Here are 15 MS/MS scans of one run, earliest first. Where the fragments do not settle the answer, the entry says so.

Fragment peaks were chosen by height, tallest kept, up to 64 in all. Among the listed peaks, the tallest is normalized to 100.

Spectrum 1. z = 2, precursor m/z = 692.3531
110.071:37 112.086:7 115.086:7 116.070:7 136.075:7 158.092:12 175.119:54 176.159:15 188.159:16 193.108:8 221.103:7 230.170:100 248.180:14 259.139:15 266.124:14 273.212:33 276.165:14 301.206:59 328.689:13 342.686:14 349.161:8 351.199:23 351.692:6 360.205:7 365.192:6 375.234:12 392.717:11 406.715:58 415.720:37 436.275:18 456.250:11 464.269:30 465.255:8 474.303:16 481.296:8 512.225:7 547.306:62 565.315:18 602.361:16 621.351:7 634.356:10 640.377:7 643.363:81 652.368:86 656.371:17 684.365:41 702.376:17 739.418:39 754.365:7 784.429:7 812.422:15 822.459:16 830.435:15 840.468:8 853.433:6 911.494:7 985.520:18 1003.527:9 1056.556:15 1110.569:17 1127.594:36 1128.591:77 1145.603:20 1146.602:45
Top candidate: [+229.1629]-AYT[+79.9663]HQVVTR
Confidence: secure
Fragment assignments: [(110.07, "Imm-H"), (112.09, "Imm-R-NH3"), (136.08, "Imm-Y"), (158.09, "y1-NH3"), (175.12, "y1"), (230.17, "whole tag"), (259.14, "y2-NH3"), (266.12, "int(HQ)"), (273.21, "a1"), (276.17, "y2"), (301.21, "b1"), (342.69, "b4-H3PO4++"), (365.19, "int(HQV)"), (375.23, "y3"), (406.72, "b5-H3PO4++"), (436.28, "a2"), (456.25, "b6-H3PO4++"), (464.27, "b2"), (474.30, "y4"), (547.31, "b3-H3PO4"), (602.36, "y5"), (643.36, "prec-H3PO4++"), (684.37, "b4-H3PO4"), (739.42, "y6"), (812.42, "b5-H3PO4"), (822.46, "y7-H3PO4"), (911.49, "b6-H3PO4"), (985.52, "y8-H3PO4")]

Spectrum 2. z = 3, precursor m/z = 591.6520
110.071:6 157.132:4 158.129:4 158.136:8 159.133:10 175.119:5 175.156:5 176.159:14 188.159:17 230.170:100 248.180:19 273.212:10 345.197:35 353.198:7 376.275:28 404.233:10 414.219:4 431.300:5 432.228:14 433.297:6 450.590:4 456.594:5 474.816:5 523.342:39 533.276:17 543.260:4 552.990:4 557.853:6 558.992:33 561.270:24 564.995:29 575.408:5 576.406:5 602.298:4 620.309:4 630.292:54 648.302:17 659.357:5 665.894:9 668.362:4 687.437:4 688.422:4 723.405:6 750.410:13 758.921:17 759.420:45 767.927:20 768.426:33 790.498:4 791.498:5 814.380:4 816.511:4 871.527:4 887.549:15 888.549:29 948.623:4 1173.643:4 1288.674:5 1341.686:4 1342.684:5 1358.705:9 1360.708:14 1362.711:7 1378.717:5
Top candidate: [+229.1629]-DSES[+79.9663]PSQK[+229.1629]K[+229.1629]
Confidence: secure
Fragment assignments: [(230.17, "whole tag"), (345.20, "b1"), (376.28, "y1"), (404.23, "a2"), (414.22, "b2-H2O"), (431.30, "y3++"), (432.23, "b2"), (474.82, "y4++"), (523.34, "y5++"), (533.28, "a3"), (543.26, "b3-H2O"), (557.85, "y6-H3PO4++"), (558.99, "prec-H3PO4+++"), (561.27, "b3"), (630.29, "b4-H3PO4"), (665.89, "y8-H3PO4++"), (814.38, "b6-H3PO4"), (948.62, "y4")]

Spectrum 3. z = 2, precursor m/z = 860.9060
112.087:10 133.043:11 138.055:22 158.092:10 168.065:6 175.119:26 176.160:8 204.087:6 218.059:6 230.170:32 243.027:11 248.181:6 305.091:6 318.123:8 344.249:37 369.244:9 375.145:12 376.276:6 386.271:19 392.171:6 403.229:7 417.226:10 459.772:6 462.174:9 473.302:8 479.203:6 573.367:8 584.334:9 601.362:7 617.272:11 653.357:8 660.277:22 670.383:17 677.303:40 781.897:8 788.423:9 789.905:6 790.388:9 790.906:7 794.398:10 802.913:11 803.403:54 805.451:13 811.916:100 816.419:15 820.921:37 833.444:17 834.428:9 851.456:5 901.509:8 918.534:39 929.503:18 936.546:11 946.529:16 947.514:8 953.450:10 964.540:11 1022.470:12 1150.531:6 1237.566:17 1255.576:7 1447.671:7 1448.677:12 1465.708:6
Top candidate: [+229.1629]-RSQS[+79.9663]YIPTSGC[+57.0215]R
Confidence: secure
Fragment assignments: [(112.09, "Imm-R-NH3"), (133.04, "Imm-C(cam)"), (158.09, "y1-NH3"), (175.12, "y1"), (218.06, "int(GC[+57.0215])"), (230.17, "whole tag"), (305.09, "int(SGC[+57.0215])"), (318.12, "y2-NH3"), (375.15, "y3-NH3"), (386.27, "b1"), (392.17, "y3"), (462.17, "y4-NH3"), (473.30, "b2"), (479.20, "y4"), (573.37, "a3"), (584.33, "b3-NH3"), (601.36, "b3"), (660.28, "y6-NH3"), (670.38, "b4-H3PO4"), (677.30, "y6"), (790.39, "y7"), (811.92, "prec-H3PO4++"), (833.44, "b5-H3PO4"), (946.53, "b6-H3PO4"), (953.45, "y8"), (1022.47, "y9-H3PO4"), (1150.53, "y10-H3PO4"), (1237.57, "y11-H3PO4")]

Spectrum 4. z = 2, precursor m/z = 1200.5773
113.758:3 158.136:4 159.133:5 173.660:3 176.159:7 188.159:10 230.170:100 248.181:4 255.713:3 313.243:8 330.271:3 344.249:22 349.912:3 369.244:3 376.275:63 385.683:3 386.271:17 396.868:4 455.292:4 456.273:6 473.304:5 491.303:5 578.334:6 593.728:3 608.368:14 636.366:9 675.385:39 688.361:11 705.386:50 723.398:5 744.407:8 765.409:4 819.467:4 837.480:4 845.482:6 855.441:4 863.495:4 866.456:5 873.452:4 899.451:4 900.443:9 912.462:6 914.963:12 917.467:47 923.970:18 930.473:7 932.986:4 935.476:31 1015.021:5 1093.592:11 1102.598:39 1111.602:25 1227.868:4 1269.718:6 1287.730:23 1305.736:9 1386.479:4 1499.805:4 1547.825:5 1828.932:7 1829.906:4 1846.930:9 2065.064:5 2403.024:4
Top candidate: [+229.1629]-RSYS[+79.9663]PDGK[+229.1629]ES[+79.9663]PSDK[+229.1629]
Confidence: secure
Fragment assignments: [(230.17, "whole tag"), (376.28, "y1"), (386.27, "b1"), (455.29, "b2-H2O"), (456.27, "b2-NH3"), (473.30, "b2"), (491.30, "y2"), (578.33, "y3"), (608.37, "a3"), (636.37, "b3"), (675.39, "y4"), (705.39, "b4-H3PO4"), (744.41, "y5-H3PO4"), (873.45, "y6-H3PO4"), (917.47, "b6-H3PO4"), (1287.73, "y8-H3PO4"), (1499.81, "y10-H3PO4")]

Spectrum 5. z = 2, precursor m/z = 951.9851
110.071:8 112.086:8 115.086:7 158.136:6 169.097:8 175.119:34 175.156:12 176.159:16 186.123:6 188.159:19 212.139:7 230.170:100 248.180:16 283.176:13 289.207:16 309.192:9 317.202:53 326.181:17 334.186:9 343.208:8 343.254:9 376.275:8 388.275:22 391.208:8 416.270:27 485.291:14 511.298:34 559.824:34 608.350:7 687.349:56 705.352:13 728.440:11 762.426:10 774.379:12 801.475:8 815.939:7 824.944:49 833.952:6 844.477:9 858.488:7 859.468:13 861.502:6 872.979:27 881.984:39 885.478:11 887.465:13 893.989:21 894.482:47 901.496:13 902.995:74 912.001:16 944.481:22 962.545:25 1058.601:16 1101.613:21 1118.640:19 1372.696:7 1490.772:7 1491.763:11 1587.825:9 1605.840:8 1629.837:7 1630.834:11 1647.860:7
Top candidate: [+229.1629]-SVS[+79.9663]SDSLGPPRPAPAR
Confidence: favoured
Not ruled out: [+229.1629]-SVSS[+79.9663]DSLGPPRPAPAR (outside chance)
These differ only in where the modification sits.
Fragment assignments (first sequence): [(112.09, "Imm-R-NH3"), (169.10, "int(PA)"), (175.12, "y1"), (230.17, "whole tag"), (289.21, "a1"), (317.20, "b1"), (326.18, "y3-NH3"), (343.21, "y3"), (388.28, "a2"), (416.27, "b2"), (485.29, "b3-H3PO4"), (511.30, "y5"), (559.82, "y11++"), (687.35, "b5-H3PO4"), (774.38, "b6-H3PO4"), (815.94, "b15-H3PO4++"), (844.48, "y8-NH3"), (861.50, "y8"), (887.47, "b7-H3PO4"), (901.50, "y9-NH3"), (903.00, "prec-H3PO4++"), (944.48, "b8-H3PO4"), (1101.61, "y11-NH3"), (1118.64, "y11")]

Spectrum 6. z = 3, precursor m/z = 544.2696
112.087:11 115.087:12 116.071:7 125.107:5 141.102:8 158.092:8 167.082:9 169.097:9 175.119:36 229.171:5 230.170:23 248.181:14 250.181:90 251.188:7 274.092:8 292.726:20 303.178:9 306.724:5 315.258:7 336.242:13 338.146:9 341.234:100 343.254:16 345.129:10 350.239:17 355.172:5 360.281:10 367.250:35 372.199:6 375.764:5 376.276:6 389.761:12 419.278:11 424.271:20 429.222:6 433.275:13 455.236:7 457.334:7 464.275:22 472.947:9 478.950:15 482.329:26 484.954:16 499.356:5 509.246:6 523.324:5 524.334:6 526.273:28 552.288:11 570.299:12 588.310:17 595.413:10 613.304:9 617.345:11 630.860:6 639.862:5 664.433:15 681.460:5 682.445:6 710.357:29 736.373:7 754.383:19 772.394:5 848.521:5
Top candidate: [+229.1629]-LRLS[+79.9663]PS[+79.9663]PTSQR
Confidence: favoured
Not ruled out: [+229.1629]-LRLS[+79.9663]PSPTS[+79.9663]QR (outside chance)
These differ only in where the modification sits.
Fragment assignments (first sequence): [(112.09, "Imm-R-NH3"), (158.09, "y1-NH3"), (175.12, "y1"), (230.17, "whole tag"), (250.18, "b2++"), (303.18, "y2"), (306.72, "b3++"), (315.26, "a1"), (341.23, "b4-H3PO4++"), (343.25, "b1"), (372.20, "y3-H2O"), (389.76, "b5-H3PO4++"), (482.33, "b2-NH3"), (499.36, "b2"), (570.30, "y5-H2O"), (588.31, "y5"), (595.41, "b3-NH3"), (681.46, "b4-H3PO4"), (754.38, "y7-H3PO4")]

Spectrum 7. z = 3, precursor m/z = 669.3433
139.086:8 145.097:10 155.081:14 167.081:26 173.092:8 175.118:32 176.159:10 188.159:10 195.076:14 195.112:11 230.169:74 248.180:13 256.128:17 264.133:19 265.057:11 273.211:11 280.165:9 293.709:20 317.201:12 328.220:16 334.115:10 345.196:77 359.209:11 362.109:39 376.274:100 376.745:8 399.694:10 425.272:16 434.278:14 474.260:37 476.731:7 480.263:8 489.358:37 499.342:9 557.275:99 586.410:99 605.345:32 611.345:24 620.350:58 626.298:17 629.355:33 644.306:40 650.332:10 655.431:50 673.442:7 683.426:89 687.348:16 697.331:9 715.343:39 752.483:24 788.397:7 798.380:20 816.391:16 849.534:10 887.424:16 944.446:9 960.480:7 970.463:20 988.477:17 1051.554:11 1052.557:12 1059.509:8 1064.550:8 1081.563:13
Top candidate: [+229.1629]-NILS[+79.9663]LSVTATLT[+79.9663]IDR
Confidence: outside chance
Not ruled out: [+229.1629]-NILS[+79.9663]LSVTAT[+79.9663]LTIDR (outside chance)
These differ only in where the modification sits.
Fragment assignments (first sequence): [(175.12, "y1"), (230.17, "whole tag"), (399.69, "y6++"), (476.73, "y8-H2O++"), (697.33, "y5"), (752.48, "b5-H3PO4"), (798.38, "y6"), (970.46, "y8")]

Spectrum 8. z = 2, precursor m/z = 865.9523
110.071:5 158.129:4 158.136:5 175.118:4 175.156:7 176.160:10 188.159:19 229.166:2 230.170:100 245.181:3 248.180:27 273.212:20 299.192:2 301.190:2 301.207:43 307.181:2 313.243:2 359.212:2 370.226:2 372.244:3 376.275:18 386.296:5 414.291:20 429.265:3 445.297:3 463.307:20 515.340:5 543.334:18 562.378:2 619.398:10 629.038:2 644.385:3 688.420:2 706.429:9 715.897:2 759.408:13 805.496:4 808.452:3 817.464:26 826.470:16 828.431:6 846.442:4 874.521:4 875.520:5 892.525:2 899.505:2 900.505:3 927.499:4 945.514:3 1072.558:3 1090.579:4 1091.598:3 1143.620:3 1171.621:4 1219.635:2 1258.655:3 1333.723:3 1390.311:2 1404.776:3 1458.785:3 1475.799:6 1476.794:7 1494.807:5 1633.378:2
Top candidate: [+229.1629]-ALETDS[+79.9663]VSGVSK[+229.1629]
Confidence: probable
Fragment assignments: [(230.17, "whole tag"), (273.21, "a1"), (301.21, "b1"), (376.28, "y1"), (386.30, "a2"), (414.29, "b2"), (445.30, "y2-H2O"), (463.31, "y2"), (515.34, "a3"), (543.33, "b3"), (562.38, "y3"), (619.40, "y4"), (644.39, "b4"), (688.42, "y5-H2O"), (706.43, "y5"), (759.41, "b5"), (805.50, "y6"), (828.43, "b6-H3PO4"), (874.52, "y7-H3PO4"), (927.50, "b7-H3PO4"), (1219.64, "y10-H3PO4")]

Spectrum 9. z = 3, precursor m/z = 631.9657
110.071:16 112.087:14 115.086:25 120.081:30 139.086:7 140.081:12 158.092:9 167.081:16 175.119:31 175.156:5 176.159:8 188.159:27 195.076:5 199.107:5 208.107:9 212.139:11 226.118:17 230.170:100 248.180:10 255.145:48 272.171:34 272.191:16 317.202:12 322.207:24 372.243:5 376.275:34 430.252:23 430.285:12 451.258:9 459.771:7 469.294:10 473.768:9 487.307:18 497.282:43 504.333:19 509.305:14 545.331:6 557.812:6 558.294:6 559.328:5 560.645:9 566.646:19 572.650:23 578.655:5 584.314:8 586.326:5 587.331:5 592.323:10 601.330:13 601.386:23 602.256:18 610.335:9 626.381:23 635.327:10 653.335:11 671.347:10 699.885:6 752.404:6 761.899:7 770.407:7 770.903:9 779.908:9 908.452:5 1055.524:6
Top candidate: [+229.1629]-SLGRFS[+79.9663]SVS[+79.9663]SPQPR
Confidence: uncertain
Not ruled out: [+229.1629]-SLGRFS[+79.9663]S[+79.9663]VSSPQPR (outside chance); [+229.1629]-SLGRFS[+79.9663]SVSS[+79.9663]PQPR (outside chance); [+229.1629]-SLGRFSS[+79.9663]VS[+79.9663]SPQPR (outside chance)
These differ only in where the modification sits.
Fragment assignments (first sequence): [(112.09, "Imm-R-NH3"), (120.08, "Imm-F"), (158.09, "y1-NH3"), (175.12, "y1"), (230.17, "whole tag"), (255.15, "y2-NH3"), (272.17, "y2"), (317.20, "b1"), (322.21, "b4++"), (430.25, "b6-H3PO4++"), (430.29, "b2"), (469.29, "b3-H2O"), (473.77, "b7-H3PO4++"), (487.31, "b3"), (497.28, "y4"), (584.31, "y5"), (626.38, "b4-NH3"), (653.34, "y6-H3PO4"), (752.40, "y7-H3PO4")]

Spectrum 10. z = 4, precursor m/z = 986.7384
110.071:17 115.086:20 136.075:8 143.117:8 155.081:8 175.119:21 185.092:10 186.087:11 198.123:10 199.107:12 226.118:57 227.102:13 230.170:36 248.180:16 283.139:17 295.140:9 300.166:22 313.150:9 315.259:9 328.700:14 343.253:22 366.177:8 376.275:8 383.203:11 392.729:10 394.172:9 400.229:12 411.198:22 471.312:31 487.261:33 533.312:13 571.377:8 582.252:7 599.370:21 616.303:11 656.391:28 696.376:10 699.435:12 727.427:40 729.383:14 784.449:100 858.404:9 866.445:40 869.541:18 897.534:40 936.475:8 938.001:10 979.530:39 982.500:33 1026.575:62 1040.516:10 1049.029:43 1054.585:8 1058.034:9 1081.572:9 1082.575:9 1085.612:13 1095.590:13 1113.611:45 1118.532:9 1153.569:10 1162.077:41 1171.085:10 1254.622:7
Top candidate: [+229.1629]-LQQGAGLESPQGQPEPGAAS[+79.9663]PQRQQDLHLESPQR
Confidence: secure
Fragment assignments: [(110.07, "Imm-H"), (155.08, "int(PG)"), (175.12, "y1"), (185.09, "int(SP)"), (186.09, "int(QG)"), (198.12, "int(PQ-CO)"), (199.11, "int(PE-CO)"), (226.12, "int(PQ)"), (227.10, "int(PE)"), (230.17, "whole tag"), (283.14, "int(PQG)"), (295.14, "int(SPQ-H2O)"), (313.15, "int(SPQ)"), (315.26, "a1"), (343.25, "b1"), (366.18, "int(DLH)"), (383.20, "y3-NH3"), (400.23, "y3"), (411.20, "int(PQGQ)"), (471.31, "b2"), (487.26, "y4"), (571.38, "a3"), (599.37, "b3"), (616.30, "y5"), (656.39, "b4"), (699.44, "a5"), (727.43, "b5"), (729.38, "y6"), (784.45, "b6"), (866.45, "y7"), (869.54, "a7"), (897.53, "b7"), (936.48, "y16-H3PO4++"), (979.53, "y8"), (1026.58, "b8"), (1049.03, "y19-H3PO4++"), (1085.61, "a9"), (1095.59, "b9-H2O"), (1113.61, "b9"), (1162.08, "y21-H3PO4++"), (1254.62, "y23-H3PO4++")]

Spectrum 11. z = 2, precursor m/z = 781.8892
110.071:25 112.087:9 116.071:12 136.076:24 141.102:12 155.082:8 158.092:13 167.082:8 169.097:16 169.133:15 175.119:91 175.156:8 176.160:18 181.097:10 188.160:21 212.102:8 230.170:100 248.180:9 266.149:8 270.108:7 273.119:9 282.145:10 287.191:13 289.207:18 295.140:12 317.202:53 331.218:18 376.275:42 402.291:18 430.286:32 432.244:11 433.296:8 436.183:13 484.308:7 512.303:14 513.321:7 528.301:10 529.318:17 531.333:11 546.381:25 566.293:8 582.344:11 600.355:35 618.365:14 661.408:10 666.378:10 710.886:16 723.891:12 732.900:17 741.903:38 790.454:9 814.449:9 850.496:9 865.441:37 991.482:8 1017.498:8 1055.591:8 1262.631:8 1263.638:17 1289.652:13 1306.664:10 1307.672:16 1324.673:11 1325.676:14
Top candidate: [+229.1629]-SITS[+79.9663]PTTLYDR
Confidence: probable
Fragment assignments: [(112.09, "Imm-R-NH3"), (136.08, "Imm-Y"), (158.09, "y1-NH3"), (175.12, "y1"), (230.17, "whole tag"), (273.12, "y2-NH3"), (289.21, "a1"), (317.20, "b1"), (402.29, "a2"), (430.29, "b2"), (436.18, "y3-NH3"), (513.32, "b3-H2O"), (531.33, "b3"), (566.29, "y4"), (600.36, "b4-H3PO4"), (732.90, "prec-H3PO4++"), (865.44, "y7")]

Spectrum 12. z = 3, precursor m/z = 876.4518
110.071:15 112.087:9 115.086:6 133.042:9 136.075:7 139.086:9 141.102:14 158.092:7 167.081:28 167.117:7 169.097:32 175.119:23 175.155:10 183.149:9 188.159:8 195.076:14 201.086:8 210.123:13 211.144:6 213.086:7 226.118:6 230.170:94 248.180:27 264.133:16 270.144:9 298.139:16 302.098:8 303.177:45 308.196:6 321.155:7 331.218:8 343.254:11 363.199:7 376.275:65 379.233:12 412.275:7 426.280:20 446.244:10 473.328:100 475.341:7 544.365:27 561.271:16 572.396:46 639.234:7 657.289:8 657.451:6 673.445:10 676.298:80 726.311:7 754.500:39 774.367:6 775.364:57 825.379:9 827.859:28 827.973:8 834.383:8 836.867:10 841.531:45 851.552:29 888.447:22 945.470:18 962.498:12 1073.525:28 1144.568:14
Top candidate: [+229.1629]-S[+79.9663]LM[+15.9949]SVSGAETVNGEVPATPVK[+229.1629]
Confidence: probable
Fragment assignments: [(230.17, "whole tag"), (376.28, "y1"), (412.28, "b2-H3PO4"), (475.34, "y2"), (572.40, "y3"), (657.29, "b3"), (673.45, "y4"), (726.31, "b4-H2O"), (825.38, "b5-H2O"), (841.53, "y6")]
Looks chimeric with: [+229.1629]-TDDDVIGQAPAEAS[+79.9663]PPPIAPK[+229.1629] [z=3] - b2 446.24, y2 473.33, y3 544.37, b3 561.27, y4 657.45, b4 676.30, y5 754.50, b5 775.36, y6 851.55, b6 888.45, b7 945.47, b8 1073.53, b9 1144.57

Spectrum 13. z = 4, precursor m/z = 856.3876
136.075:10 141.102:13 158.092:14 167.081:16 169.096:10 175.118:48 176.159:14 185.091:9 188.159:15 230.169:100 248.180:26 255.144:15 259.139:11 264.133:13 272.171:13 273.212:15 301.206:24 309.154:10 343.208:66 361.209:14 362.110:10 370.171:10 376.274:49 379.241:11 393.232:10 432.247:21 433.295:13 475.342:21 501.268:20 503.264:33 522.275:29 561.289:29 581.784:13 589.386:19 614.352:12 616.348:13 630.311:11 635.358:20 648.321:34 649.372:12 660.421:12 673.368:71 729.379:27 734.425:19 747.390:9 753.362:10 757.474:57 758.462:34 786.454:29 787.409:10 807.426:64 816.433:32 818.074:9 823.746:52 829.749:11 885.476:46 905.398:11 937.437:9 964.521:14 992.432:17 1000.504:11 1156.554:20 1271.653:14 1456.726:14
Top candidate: [+229.1629]-MAESPC[+57.0215]SPSGQQPPS[+79.9663]PPS[+79.9663]PDELPANVK[+229.1629]
Confidence: uncertain
Not ruled out: [+229.1629]-MAESPC[+57.0215]SPS[+79.9663]GQQPPS[+79.9663]PPSPDELPANVK[+229.1629] (outside chance); [+229.1629]-MAESPC[+57.0215]SPS[+79.9663]GQQPPSPPS[+79.9663]PDELPANVK[+229.1629] (outside chance); [+229.1629]-MAESPC[+57.0215]S[+79.9663]PSGQQPPS[+79.9663]PPSPDELPANVK[+229.1629] (outside chance)
These differ only in where the modification sits.
Fragment assignments (first sequence): [(230.17, "whole tag"), (361.21, "b1"), (362.11, "int(PPS[+79.9663])"), (370.17, "int(PSGQ)"), (376.27, "y1"), (379.24, "y5++"), (432.25, "b2"), (475.34, "y2"), (561.29, "b3"), (589.39, "y3"), (630.31, "b4-H2O"), (648.32, "b4"), (660.42, "y4"), (757.47, "y5"), (905.40, "b6"), (992.43, "b7")]

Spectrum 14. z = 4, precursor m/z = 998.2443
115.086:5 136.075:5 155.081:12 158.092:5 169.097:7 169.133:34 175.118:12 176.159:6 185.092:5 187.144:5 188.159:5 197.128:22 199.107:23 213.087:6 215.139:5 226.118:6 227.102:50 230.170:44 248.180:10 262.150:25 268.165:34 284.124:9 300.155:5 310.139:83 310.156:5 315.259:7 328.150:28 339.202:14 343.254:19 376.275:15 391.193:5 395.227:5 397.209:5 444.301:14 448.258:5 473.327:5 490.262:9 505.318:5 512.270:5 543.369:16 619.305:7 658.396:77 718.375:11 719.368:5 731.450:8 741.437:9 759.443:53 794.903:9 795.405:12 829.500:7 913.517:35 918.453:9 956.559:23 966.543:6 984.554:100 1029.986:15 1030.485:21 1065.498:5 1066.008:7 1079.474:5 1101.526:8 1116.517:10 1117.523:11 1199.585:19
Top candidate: [+229.1629]-LTVDTPGAPETLAPVAAPEEDK[+229.1629]DS[+79.9663]EAEVEVESR
Confidence: secure
Fragment assignments: [(155.08, "int(PG)"), (158.09, "y1-NH3"), (169.10, "int(AP)"), (169.13, "int(PV-CO)"), (175.12, "y1"), (187.14, "int(TL-CO)"), (197.13, "int(PV)"), (199.11, "int(TP)"), (215.14, "int(TL)"), (226.12, "int(PGA)"), (227.10, "int(PE)"), (230.17, "whole tag"), (262.15, "y2"), (268.17, "int(APV)"), (300.16, "int(AEV)"), (310.14, "int(PET-H2O)"), (310.16, "y5++"), (315.26, "a1"), (328.15, "int(PET)"), (339.20, "int(APVA)"), (343.25, "b1"), (391.19, "y3"), (444.30, "b2"), (490.26, "y4"), (512.27, "int(PETLA)"), (543.37, "b3"), (619.31, "y5"), (658.40, "b4"), (718.38, "y6"), (731.45, "a5"), (741.44, "b5-H2O"), (759.44, "b5"), (794.90, "y12-H3PO4++"), (795.41, "y12-H3PO4++ isotope"), (913.52, "b7"), (918.45, "y8"), (956.56, "a8"), (966.54, "b8-H2O"), (984.55, "b8"), (1029.99, "y16-H3PO4++"), (1030.49, "y16-H3PO4++ isotope"), (1065.50, "y17-H3PO4++"), (1066.01, "y17-H3PO4++ isotope"), (1116.52, "y10-H3PO4"), (1117.52, "y10-H3PO4 isotope")]

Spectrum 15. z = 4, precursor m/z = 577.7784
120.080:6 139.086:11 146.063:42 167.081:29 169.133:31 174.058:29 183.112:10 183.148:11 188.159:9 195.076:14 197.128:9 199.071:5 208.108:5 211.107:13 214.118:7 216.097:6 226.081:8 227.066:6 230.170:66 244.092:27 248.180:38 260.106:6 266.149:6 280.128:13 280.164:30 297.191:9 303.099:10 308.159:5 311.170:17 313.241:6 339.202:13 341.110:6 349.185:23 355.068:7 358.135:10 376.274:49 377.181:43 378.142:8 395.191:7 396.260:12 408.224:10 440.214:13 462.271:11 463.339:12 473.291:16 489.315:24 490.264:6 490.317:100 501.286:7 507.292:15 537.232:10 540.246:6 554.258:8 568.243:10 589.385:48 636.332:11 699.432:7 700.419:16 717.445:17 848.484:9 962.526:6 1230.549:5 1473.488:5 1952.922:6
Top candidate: [+42.0106]-MEVS[+79.9663]PLQPVNENMQVNK[+229.1629]
Confidence: secure
Fragment assignments: [(146.06, "a1"), (174.06, "b1"), (230.17, "whole tag"), (303.10, "b2"), (311.17, "int(PVN)"), (339.20, "int(PLQ)"), (358.14, "int(NEN)"), (376.27, "y1"), (378.14, "int(S[+79.9663]PL)"), (440.21, "int(PVNE)"), (473.29, "y2-NH3"), (490.32, "y2"), (554.26, "int(PVNEN)"), (568.24, "b5-H3PO4"), (589.39, "y3"), (699.43, "y4-H2O"), (700.42, "y4-NH3"), (717.45, "y4"), (848.48, "y5"), (962.53, "y6")]

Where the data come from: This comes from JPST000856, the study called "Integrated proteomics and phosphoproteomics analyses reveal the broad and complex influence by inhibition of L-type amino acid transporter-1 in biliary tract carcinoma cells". The sample material stems from Homo sapiens. Sample conditions: strain: KKU-213; material: biliary tract cancer cells; extract: IMAC phosphopeptide enrichment. Protein digestion was performed with trypsin. The mass spectrometer was Q Exactive.